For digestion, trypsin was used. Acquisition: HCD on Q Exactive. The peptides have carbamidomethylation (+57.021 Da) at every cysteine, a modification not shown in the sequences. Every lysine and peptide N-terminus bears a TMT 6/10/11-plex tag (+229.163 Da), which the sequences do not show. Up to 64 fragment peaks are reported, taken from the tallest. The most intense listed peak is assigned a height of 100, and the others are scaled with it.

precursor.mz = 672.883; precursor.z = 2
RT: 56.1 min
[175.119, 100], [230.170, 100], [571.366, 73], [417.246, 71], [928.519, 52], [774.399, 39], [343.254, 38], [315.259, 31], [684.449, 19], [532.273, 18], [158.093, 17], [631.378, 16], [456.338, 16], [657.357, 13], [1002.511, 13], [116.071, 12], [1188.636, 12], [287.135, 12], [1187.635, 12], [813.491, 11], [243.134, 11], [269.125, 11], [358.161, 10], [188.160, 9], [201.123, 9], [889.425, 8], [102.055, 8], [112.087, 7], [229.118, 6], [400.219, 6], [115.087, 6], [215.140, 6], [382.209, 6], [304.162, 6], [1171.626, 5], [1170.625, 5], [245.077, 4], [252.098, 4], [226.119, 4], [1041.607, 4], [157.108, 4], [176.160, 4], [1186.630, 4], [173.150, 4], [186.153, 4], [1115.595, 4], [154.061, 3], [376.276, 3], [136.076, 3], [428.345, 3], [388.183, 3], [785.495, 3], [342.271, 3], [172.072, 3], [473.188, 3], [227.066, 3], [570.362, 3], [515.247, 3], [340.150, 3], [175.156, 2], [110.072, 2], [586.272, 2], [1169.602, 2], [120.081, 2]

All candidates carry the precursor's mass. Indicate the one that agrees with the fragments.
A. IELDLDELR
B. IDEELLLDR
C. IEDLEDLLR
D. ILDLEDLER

Best fit: D

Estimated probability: 0.99
Peak identities:
* 175.119 = y1
* 304.162 = y2
* 417.246 = y3
* 532.273 = y4
* 774.399 = y6
* 889.425 = y7
* 1002.511 = y8
* 343.254 = b1
* 456.338 = b2
* 571.366 = b3
* 684.449 = b4
* 813.491 = b5
* 928.519 = b6
* 1041.607 = b7
* 157.108 = y1-18
* 158.093 = y1-17
* 287.135 = y2-17
* 400.219 = y3-17
* 515.247 = y4-17
* 315.259 = a1
* 428.345 = a2
* 785.495 = a5
* 201.123 = internal-LD-28
* 215.140 = internal-LE-28
* 227.066 = internal-ED-18
* 229.118 = internal-LD
* 243.134 = internal-LE
* 245.077 = internal-ED
* 340.150 = internal-DLE-18
* 358.161 = internal-DLE
* 473.188 = internal-DLED
* 102.055 = imm(E)
* 112.087 = imm(R-17)
* 230.170 = whole tag